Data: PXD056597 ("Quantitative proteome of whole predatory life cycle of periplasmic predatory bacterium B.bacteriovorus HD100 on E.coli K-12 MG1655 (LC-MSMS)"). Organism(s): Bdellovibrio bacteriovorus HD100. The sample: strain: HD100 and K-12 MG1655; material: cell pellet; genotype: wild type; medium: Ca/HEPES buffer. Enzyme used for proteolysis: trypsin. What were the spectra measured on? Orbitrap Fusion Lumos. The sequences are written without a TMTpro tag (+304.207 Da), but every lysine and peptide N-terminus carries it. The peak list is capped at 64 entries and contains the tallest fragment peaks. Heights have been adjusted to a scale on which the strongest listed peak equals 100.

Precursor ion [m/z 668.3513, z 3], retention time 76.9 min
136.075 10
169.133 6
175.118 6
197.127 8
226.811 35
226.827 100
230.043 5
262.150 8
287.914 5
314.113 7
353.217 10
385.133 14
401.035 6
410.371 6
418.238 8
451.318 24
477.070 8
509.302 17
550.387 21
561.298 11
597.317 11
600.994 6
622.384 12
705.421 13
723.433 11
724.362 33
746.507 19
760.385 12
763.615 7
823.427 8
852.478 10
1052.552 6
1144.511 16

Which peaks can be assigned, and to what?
[(175.118, "y1"), (262.150, "y2"), (561.298, "y5"), (724.362, "y6"), (823.427, "y7"), (509.302, "b2"), (622.384, "b3"), (723.433, "b4"), (852.478, "b5"), (1052.552, "b7"), (705.421, "b4-H2O"), (136.075, "immonium Y")]

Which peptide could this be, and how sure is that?
GFLTEEAQVYGIESR
Conf.: high

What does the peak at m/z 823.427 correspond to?
Identity of m/z 823.427: y7 - the last 7 residues (VYGIESR), charge 1+.

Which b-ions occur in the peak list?
b2, b3, b4, b5 and b7.